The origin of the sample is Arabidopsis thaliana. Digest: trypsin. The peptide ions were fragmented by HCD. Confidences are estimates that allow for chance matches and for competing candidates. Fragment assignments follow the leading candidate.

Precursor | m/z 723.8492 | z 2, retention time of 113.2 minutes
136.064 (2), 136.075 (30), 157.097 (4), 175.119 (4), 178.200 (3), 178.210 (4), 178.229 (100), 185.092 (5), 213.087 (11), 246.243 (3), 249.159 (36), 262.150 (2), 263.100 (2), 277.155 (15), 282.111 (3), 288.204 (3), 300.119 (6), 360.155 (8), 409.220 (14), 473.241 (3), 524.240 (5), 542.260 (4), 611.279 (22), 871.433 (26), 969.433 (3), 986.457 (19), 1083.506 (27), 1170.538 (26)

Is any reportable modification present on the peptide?
No, there is none to report.

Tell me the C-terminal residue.
It is arginine (R).

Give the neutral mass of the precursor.
1445.684 Da, where the mass equals 2 times (m/z − 1.00728).

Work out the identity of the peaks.
175.119: y1 +R, 262.150: y2 +S, 409.220: y3 +F, 524.240: y4 +D, 611.279: y5 +S, 871.433: y7 +FL, 986.457: y8 +D, 1083.506: y9 +P, 542.260: y9^2, 1170.538: y10 +S, 277.155: b2 +YL, 969.433: y8-NH3, 249.159: a2, 157.097: internal-SP-CO, 185.092: internal-SP, 213.087: internal-PD, 263.100: internal-DF, 282.111: internal-SPD-H2O, 300.119: internal-SPD, 360.155: internal-PDF, 473.241: internal-PDFL, 136.075: imm Y

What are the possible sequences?
YLSPDFLSDFSR
Estimated probability: 99%

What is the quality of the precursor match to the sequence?
With a calculated m/z of 723.8486, the error comes to +0.8 ppm.

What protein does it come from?
PWWP domain-containing protein 3 (PDP3, Q9FNE4), residues 540 to 551 (shared; other genes: 3).

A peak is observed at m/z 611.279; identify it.
The peak at m/z 611.279 is the ion y5, which here means the last 5 residues (SDFSR), charge 1+.

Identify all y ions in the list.
y1, y2, y3, y4, y5, y7, y8, y9 and y10.